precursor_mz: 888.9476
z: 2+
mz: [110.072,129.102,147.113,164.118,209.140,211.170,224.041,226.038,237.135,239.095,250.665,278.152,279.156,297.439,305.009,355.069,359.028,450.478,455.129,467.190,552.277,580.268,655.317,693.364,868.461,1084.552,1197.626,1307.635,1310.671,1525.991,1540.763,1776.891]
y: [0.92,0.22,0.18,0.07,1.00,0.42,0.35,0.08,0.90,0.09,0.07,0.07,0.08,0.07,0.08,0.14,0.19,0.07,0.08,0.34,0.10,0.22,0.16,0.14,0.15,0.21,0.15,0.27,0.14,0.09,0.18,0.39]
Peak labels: 209.140 [a2]; 110.072 [immonium H]; 237.135 [b2]; 1776.891 [parent]; 467.190 [b4]; 580.268 [b5]; 129.102 [y1-H2O]; 1084.552 [y10]; 1540.763 [y14]; 147.113 [y1]; 1197.626 [y11]; 868.461 [y8]; 693.364 [b6]; 552.277 [a5]
Best match: HVDDLLSEGSVNHQVK
Estimated probability: 0.90
Could also be: none found
Calculated mass: 1775.8802 Da
Precursor mass error: +0.2 ppm
Backbone bonds with an ion: 6 of 15
Source protein: Adenine deaminase (adeC, P39761)
Taxon: Bacillus subtilis
Observed mass: 1775.881 Da

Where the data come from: The sample is from Bacillus subtilis subsp. subtilis str. 168. Experimental condition: strain: 168. Digestion was done with trypsin. Instrument | Q Exactive.